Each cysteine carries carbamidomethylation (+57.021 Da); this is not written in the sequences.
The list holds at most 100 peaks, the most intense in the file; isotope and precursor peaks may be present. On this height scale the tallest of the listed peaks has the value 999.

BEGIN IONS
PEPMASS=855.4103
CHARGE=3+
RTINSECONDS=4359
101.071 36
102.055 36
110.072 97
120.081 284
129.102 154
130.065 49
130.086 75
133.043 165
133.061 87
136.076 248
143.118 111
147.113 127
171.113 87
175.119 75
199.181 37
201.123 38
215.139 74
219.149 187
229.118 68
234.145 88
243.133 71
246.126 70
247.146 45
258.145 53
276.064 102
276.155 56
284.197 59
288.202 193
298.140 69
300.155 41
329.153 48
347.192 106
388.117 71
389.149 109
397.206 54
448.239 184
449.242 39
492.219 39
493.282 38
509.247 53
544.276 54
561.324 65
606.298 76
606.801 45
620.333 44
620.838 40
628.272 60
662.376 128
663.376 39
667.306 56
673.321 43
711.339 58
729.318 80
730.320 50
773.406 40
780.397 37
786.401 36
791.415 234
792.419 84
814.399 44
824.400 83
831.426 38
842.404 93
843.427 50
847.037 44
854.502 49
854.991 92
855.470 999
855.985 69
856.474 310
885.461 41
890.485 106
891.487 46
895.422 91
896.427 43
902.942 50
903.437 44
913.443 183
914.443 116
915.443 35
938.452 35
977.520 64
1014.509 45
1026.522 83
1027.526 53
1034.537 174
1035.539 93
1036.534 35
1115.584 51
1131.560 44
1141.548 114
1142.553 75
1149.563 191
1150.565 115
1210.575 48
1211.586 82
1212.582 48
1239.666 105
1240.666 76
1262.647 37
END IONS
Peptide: GLIEEM[+15.9949]ASAYEDPKEVIEFYSK
Confidence: 0.99
Mods: oxidation on M6 | Cleavages seen: 13 of 21 | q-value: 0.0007 | Neutral mass: 2563.209 Da | Order taken from the database: G1-L2, E4-M6, S8-D12, P13-K14
Peak annotations: 102.055 -> immonium E | 120.081 -> immonium F | 129.102 -> y1-H2O | 130.086 -> y1-NH3 | 136.076 -> immonium Y | 143.118 -> a2 | 147.113 -> y1 | 171.113 -> b2 | 234.145 -> y2 | 284.197 -> b3 | 397.206 -> y3 | 544.276 -> y4 | 620.333 -> y10++ | 620.838 -> y10++ iso1 | 673.321 -> y5 | 786.401 -> y6 | 885.461 -> y7 | 902.942 -> y15++ | 903.437 -> y15++ iso1 | 938.452 -> y16++ | 1014.509 -> y8 | 1239.666 -> y10 | 1240.666 -> y10 iso1

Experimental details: For digestion, trypsin was used. The peptide ions were fragmented by HCD; the mass spectrometer was Q Exactive HF.